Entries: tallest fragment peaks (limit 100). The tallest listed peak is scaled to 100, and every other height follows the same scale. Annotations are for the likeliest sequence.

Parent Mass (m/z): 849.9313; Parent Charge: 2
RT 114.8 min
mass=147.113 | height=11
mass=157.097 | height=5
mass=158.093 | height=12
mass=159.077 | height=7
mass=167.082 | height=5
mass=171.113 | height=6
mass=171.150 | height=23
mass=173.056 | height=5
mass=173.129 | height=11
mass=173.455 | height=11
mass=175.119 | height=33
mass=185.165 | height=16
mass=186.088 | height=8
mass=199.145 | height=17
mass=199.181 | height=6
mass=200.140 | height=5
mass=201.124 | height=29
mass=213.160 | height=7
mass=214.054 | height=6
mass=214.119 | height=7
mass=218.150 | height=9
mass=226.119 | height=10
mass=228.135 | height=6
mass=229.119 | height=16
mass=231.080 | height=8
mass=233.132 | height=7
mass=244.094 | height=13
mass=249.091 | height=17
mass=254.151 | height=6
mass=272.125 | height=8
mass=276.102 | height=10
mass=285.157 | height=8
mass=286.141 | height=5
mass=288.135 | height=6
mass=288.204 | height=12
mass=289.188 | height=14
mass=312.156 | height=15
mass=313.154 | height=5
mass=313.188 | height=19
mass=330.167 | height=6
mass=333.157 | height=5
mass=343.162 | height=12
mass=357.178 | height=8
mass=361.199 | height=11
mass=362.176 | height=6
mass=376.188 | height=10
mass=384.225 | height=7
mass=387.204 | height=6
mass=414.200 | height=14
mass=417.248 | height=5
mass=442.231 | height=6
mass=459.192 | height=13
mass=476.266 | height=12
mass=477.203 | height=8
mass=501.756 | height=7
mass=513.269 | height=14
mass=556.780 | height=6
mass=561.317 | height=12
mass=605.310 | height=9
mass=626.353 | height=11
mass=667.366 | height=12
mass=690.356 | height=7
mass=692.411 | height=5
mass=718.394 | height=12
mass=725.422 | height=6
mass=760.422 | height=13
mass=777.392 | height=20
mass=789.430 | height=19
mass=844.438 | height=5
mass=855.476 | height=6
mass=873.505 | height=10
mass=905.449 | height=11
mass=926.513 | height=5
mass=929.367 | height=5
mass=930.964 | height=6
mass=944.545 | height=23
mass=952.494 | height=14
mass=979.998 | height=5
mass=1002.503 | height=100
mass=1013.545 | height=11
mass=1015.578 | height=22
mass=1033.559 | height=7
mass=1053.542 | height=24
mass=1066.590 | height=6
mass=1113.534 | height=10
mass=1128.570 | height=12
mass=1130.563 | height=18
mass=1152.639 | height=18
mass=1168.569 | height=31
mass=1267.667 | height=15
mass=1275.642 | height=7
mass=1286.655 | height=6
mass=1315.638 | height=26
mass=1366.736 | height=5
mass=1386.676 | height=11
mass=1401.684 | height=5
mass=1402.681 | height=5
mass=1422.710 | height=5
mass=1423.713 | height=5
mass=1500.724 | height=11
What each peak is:
158.09 → y1-NH3
171.15 → a2
175.12 → y1
199.15 → b2
285.16 → VNA internal
313.19 → b3
333.16 → NAF internal
384.23 → b4
476.27 → y4
605.31 → y5
718.39 → y6
789.43 → y7
952.49 → y8
1053.54 → y9
1168.57 → y10
1315.64 → y11
1386.68 → y12
1500.72 → y13
Possible sequences:
1. VVNAFDTYALEMAVR (prob. 99%)
Modifications: none | Elemental formula: C76H119N19O23S | Calculated monoisotopic mass: 1697.8447 Da | Precursor error: +2.0 ppm | Explained intensity: 25% | Bond coverage: 11 of 14 | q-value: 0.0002 | Observed mass: 1697.848 Da

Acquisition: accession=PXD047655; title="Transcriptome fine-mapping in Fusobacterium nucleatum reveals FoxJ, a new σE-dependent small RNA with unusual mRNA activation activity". Species sampled: Fusobacterium nucleatum subsp. nucleatum ATCC 23726. Conditions of this sample: strain: ATCC 23726; material: cells; genome: NZ_CP028109.1. Digestion enzyme: trypsin. MS2 spectra: HCD, acquired on Orbitrap Fusion.